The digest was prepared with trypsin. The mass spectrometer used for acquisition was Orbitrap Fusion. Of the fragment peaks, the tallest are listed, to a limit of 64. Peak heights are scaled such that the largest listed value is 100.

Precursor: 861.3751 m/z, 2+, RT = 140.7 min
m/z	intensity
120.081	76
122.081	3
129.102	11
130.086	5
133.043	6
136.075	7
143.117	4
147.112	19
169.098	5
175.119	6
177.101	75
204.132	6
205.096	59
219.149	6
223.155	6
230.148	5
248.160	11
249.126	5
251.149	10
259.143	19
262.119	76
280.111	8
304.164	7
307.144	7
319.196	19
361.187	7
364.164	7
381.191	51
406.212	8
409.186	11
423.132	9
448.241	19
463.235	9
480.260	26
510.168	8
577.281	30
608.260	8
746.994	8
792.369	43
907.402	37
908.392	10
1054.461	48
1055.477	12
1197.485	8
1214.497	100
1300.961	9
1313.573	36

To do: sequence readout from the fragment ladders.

Converting the precursor at m/z 861.3751 (2+) to neutral mass gives 1720.736 Da.

Reading the y ions from the C-terminus, with water plus a proton (19.018) as the start:
y1 147.112: +128.094 = K
y2 248.160: +101.048 = T
y3 319.196: +71.036 = A
y4 448.241: +129.045 = E
y5 577.281: +129.040 = E
y7 792.369: +215.088 = maybe N + T, or Q + S; order not shown
y8 907.402: +115.033 = D
y9 1054.461: +147.059 = F
y10 1214.497: +160.036 = C(+57.02)
y11 1313.573: +99.076 = V
Interval from the last y ion to the full peptide (MH+): 408.17 = an unread stretch

b ladder (N-terminus first), start = proton (1.007):
b2 205.096: +204.089 = maybe F + G; order not shown
b3 262.119: +57.023 = G
b4 409.186: +147.067 = F

Result: [204.089]GFVC(cam)FD[215.088]EEATK, incomplete where a mass is shown.

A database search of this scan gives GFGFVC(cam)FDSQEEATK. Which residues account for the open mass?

204.089: GF, 204.090 by calculation
215.088: SQ, 215.091 by calculation
Whole peptide: calculated 1720.740 Da, measured 1720.736.

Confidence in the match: near certain
Interpreted peaks:
120.08  imm(F)
129.10  y1-H2O
130.09  y1-NH3
133.04  imm(C(cam))
147.11  y1
177.10  a2
205.10  b2
230.15  y2-H2O
248.16  y2
262.12  b3
304.16  int GFV
319.20  y3
381.19  a4
409.19  b4
423.13  int C(cam)FD
448.24  y4
577.28  y5
792.37  y7
907.40  y8
1054.46  y9
1197.49  y10-NH3
1214.50  y10
1313.57  y11